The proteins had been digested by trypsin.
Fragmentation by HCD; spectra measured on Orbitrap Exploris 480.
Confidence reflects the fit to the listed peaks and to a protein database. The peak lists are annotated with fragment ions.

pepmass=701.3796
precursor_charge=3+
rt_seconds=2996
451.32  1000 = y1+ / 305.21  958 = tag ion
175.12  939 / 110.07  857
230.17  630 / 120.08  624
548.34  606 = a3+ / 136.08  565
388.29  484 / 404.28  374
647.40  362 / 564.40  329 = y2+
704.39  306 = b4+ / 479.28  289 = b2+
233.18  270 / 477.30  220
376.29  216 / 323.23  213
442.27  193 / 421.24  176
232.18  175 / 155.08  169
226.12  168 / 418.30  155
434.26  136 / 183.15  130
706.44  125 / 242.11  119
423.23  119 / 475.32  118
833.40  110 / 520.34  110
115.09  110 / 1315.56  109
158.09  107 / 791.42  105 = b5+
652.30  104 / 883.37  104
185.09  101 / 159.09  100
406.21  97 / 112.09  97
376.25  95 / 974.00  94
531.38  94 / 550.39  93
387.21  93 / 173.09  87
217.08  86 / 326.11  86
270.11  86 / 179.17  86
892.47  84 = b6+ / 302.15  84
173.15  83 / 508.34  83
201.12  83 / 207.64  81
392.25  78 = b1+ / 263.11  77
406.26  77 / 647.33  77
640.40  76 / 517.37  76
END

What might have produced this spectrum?
(tmtpro)-SSPQSTDTAMDLLK(tmtpro)
Estimated confidence: 0.99
Runners-up: none close

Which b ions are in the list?
b1, b2, b4, b5 and b6.

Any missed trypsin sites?
None present.

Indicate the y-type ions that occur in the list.
y1 and y2.

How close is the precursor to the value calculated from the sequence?
We calculate m/z 701.3813, so the error is -2.5 ppm.